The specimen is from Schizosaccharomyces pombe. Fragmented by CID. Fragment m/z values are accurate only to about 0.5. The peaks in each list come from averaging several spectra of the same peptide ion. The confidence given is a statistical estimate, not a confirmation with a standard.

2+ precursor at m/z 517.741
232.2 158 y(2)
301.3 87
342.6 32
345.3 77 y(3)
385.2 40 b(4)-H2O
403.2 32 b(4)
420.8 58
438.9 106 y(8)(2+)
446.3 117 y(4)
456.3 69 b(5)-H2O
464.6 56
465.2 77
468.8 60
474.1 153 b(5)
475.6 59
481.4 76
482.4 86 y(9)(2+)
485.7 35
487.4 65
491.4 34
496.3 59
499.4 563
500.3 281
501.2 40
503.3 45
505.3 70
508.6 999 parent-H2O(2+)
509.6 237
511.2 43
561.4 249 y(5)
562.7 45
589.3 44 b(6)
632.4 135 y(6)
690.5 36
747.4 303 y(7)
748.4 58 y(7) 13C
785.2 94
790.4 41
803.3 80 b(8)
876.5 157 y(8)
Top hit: ASEDADTLGR
Probability correct: 99%
Modifications: none | Molecular formula: C40H67N13O19 | Theoretical neutral mass: 1033.4676 Da | Matched intensity: 57% | Bond coverage: 8 of 9 | Source protein: Protein bud22 (bud22, O36018)